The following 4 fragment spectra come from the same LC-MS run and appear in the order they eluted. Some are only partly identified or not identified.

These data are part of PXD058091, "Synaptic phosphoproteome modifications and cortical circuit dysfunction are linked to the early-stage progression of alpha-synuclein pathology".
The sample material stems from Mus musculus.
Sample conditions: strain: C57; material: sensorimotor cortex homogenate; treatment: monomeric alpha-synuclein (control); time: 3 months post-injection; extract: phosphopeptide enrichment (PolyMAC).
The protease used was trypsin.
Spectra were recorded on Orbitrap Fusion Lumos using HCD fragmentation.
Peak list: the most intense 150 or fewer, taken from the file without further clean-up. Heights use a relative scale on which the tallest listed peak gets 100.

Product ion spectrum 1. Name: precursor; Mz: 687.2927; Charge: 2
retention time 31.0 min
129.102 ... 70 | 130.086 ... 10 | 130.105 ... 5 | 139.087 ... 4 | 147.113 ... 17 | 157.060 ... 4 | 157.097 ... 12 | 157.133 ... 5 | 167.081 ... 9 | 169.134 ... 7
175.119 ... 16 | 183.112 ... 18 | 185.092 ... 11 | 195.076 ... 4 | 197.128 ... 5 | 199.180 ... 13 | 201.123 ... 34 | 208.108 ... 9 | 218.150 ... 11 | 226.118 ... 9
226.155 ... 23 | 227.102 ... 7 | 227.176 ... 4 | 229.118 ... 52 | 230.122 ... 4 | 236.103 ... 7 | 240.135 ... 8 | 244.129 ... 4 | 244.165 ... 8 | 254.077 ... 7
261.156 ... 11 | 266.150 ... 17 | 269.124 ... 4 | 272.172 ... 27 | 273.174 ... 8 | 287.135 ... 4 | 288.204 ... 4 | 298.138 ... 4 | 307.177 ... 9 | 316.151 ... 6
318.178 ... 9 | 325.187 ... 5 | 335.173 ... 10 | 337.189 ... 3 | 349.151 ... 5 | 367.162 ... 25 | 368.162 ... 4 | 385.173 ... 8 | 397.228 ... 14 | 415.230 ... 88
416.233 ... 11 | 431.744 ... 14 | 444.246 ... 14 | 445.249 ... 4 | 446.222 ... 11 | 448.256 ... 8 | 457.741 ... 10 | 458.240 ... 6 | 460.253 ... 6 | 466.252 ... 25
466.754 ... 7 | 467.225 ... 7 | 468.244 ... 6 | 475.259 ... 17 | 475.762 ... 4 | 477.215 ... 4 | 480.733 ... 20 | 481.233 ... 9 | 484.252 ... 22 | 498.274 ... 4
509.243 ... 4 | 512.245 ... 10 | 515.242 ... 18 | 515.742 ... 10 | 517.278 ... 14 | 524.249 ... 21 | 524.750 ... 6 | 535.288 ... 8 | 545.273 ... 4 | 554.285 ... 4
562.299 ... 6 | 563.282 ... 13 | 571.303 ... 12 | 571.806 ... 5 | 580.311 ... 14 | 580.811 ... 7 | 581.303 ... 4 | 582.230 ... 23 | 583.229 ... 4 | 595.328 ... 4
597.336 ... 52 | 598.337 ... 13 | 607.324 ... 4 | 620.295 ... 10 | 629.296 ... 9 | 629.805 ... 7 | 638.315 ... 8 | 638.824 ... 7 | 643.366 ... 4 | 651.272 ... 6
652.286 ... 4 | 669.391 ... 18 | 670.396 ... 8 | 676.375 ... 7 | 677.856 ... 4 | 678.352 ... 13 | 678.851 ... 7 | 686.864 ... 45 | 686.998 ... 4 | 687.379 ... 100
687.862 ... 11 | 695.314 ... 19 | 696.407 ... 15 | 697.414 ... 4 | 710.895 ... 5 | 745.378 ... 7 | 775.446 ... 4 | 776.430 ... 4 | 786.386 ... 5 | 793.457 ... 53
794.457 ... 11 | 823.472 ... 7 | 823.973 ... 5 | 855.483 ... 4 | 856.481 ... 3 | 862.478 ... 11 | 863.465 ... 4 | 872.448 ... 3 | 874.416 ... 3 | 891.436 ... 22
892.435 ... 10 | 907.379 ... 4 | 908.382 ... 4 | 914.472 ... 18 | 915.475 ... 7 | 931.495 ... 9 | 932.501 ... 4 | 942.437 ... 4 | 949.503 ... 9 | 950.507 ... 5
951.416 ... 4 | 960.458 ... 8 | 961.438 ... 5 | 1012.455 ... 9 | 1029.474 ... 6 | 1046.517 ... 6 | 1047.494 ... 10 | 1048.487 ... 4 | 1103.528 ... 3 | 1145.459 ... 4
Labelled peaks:
129.102	y1-H2O
130.086	y1-NH3
130.105	y1-H2O isotope
147.113	y1
169.134	internal-PV-CO
197.128	internal-PV
201.123	a2
229.118	b2
230.122	b2 isotope
244.129	y2-NH3
261.156	y2
269.124	internal-PGN
298.138	b3-H2O
316.151	b3
318.178	y3
385.173	b4-H3PO4
397.228	y8-H3PO4++
415.230	y4
416.233	y4 isotope
446.222	y8++
477.215	internal-S[+79.9663]PVL
480.733	y9-H3PO4++
481.233	y9-H3PO4++ isotope
484.252	y5-H3PO4
524.249	y10-H3PO4++
524.750	y10-H3PO4++ isotope
582.230	y5
583.229	y5 isotope
597.336	y6-H3PO4
598.337	y6-H3PO4 isotope
695.314	y6
696.407	y7-H3PO4
697.414	y7-H3PO4 isotope
793.457	y8-H3PO4
794.457	y8-H3PO4 isotope
874.416	y8-NH3
891.436	y8
892.435	y8 isotope
960.458	y9-H3PO4
1047.494	y10-H3PO4
1145.459	y10
Top candidate: LDSS[+79.9663]PVLS[+79.9663]PGNK [99%]
Elemental formula: C52H90N14O25P2
Calculated monoisotopic mass: 1372.5677 Da
Intensity explained: 41%
Bonds covered: 9 of 11
Protein's organism: Mus musculus

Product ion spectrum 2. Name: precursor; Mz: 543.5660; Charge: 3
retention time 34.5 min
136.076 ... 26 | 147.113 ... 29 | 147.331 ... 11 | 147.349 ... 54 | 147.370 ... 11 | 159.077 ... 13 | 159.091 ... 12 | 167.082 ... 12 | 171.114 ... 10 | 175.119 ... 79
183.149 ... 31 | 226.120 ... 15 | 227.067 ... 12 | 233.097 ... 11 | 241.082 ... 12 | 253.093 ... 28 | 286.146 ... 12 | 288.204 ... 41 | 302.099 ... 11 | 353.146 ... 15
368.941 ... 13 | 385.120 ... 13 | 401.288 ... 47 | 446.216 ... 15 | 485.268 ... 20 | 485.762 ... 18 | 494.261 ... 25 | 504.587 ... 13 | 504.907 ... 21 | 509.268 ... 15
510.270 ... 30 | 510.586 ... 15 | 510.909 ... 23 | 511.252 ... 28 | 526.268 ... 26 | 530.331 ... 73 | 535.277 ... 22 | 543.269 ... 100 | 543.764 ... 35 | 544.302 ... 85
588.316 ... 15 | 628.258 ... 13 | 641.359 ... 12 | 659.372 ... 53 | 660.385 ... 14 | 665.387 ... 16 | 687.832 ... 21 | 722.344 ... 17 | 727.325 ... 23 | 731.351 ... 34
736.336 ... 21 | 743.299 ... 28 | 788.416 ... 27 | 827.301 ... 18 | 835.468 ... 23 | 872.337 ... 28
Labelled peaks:
175.119	y1
288.204	y2
401.288	y3
510.909	precursor-H3PO4+++
530.331	y4
641.359	y5-H2O
659.372	y5
687.832	y11++
722.344	y12-H3PO4++
743.299	b7-H3PO4
788.416	y6
872.337	b8-H3PO4
Top candidate: SS[+79.9663]GREEDEEELLR [50%]; or S[+79.9663]SGREEDEEELLR [45%]
Protein's organism: Mus musculus

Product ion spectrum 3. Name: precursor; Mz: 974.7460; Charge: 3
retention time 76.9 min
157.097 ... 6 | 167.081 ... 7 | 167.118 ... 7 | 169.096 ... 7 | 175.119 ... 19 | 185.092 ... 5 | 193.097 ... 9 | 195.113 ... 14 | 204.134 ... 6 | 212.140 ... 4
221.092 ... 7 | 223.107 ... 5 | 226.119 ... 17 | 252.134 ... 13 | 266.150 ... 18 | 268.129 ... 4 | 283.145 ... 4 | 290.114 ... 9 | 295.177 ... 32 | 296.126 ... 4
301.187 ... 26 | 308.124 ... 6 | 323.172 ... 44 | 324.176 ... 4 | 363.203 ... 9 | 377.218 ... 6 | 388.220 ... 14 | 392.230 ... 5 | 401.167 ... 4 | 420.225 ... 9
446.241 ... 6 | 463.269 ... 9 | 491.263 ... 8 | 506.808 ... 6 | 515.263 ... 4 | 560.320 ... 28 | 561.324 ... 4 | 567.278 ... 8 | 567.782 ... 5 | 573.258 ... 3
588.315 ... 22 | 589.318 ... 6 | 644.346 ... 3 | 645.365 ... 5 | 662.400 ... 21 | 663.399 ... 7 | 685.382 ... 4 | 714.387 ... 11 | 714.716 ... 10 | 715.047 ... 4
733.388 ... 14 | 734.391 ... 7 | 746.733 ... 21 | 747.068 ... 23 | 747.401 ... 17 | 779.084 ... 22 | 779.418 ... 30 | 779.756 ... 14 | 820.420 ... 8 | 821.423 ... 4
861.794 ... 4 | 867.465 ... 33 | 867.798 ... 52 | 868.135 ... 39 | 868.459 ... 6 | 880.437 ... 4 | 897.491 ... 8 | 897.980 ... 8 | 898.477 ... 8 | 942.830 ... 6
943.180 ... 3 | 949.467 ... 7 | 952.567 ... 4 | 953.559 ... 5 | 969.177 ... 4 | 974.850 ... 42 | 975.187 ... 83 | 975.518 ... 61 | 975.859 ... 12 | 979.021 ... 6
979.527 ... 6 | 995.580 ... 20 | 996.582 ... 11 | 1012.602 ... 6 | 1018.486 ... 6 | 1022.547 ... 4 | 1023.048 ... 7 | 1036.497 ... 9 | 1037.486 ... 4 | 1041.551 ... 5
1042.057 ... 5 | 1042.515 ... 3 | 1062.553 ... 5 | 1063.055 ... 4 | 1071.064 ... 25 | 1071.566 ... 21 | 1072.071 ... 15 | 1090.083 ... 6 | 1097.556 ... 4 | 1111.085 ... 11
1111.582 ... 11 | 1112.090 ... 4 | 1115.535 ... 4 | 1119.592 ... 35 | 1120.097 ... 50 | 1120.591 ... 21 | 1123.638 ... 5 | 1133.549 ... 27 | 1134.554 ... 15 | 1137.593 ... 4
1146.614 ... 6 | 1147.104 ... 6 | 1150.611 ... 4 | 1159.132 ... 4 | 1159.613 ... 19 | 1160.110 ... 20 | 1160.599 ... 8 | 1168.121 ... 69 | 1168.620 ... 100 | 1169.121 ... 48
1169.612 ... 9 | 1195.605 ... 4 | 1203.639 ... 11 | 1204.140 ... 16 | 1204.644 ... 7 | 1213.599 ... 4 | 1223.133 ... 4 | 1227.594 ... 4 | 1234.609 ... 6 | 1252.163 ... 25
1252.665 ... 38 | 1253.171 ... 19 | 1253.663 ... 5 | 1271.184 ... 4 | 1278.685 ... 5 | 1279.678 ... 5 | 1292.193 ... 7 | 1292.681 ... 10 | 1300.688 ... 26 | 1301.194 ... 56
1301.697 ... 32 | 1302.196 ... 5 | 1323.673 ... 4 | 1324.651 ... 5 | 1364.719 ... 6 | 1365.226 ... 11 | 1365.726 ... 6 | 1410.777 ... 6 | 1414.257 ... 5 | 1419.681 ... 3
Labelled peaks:
193.097	a2
204.134	y2
221.092	b2
290.114	b3-H2O
301.187	y3
308.124	b3
388.220	y4
567.278	y11++
567.782	y11++ isotope
733.388	y7
734.391	y7 isotope
820.420	y8
821.423	y8 isotope
949.467	y9
1018.486	y10-H2O
1036.497	y10
1115.535	y11-H2O
1133.549	y11
1134.554	y11 isotope
Top candidate: GYSYFTGSS[+79.9663]PPLS[+79.9663]PSTPSESPTFSPGK [25%]; or GYSYFT[+79.9663]GSS[+79.9663]PPLSPSTPSESPTFSPGK [10%]; or GYSYFTGS[+79.9663]S[+79.9663]PPLSPSTPSESPTFSPGK [10%]; or GYSYFT[+79.9663]GSSPPLS[+79.9663]PSTPSESPTFSPGK [10%]; or something else [45%]

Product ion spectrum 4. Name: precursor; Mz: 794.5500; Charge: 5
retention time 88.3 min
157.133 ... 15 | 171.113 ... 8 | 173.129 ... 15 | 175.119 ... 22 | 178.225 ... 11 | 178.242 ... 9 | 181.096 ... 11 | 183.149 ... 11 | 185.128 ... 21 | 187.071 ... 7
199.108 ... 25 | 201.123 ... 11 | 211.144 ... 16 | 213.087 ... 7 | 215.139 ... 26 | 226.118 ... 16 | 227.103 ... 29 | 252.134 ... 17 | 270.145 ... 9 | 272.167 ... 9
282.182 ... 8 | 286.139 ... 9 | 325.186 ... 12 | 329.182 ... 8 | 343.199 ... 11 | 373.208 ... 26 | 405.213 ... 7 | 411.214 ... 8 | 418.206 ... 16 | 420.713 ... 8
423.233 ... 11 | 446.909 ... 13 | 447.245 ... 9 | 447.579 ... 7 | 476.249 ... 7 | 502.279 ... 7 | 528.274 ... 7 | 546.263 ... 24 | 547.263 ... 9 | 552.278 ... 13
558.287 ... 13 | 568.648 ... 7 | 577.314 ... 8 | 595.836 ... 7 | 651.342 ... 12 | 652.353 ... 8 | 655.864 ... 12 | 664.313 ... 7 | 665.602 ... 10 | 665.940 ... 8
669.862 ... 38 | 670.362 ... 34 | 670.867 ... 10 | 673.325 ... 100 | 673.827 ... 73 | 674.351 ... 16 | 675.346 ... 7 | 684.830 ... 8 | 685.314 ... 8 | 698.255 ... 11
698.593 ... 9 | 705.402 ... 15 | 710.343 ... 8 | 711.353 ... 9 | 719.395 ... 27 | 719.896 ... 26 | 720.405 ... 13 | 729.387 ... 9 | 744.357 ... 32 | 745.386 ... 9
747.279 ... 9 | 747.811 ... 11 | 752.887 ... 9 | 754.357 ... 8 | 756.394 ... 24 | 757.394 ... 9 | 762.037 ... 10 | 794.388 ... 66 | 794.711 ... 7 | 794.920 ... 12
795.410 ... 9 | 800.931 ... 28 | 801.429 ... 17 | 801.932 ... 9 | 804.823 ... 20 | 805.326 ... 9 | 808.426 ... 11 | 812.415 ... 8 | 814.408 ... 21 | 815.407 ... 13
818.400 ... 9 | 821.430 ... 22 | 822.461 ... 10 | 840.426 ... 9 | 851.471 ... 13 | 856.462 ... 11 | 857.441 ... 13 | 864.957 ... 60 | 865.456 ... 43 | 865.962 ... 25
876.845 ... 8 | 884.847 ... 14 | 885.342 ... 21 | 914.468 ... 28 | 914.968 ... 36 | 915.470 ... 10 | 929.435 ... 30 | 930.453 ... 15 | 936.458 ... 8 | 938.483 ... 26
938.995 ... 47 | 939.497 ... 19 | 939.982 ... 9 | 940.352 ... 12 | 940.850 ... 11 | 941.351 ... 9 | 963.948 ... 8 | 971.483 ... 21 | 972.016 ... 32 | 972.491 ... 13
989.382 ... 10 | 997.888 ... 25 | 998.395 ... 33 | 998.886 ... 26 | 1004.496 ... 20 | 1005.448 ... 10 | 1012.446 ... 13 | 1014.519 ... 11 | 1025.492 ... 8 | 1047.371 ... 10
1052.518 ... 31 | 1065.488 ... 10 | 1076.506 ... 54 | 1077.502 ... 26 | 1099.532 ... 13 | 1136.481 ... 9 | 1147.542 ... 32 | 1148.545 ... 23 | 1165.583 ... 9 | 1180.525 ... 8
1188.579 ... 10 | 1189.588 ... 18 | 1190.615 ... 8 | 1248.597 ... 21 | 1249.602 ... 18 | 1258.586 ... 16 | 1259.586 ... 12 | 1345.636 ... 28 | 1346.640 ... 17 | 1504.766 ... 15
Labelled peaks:
175.119	y1
423.233	y3
552.278	y4
651.342	y5
664.313	y11-H2O++
673.325	y11++
673.827	y11++ isotope
814.408	y6
815.407	y6 isotope
929.435	y7
1076.506	y8
1077.502	y8 isotope
1147.542	y9
1148.545	y9 isotope
1248.597	y10
1249.602	y10 isotope
1345.636	y11
1346.640	y11 isotope
Top candidate: EQADY[+79.9663]C[+57.0215]VSHMKPY[+79.9663]VDGKGRELPTAFDYVEFTR [35%]; or EQADYC[+57.0215]VS[+79.9663]HMKPY[+79.9663]VDGKGRELPTAFDYVEFTR [30%]; or EQADY[+79.9663]C[+57.0215]VS[+79.9663]HMKPYVDGKGRELPTAFDYVEFTR [25%]
Protein's organism: Mus musculus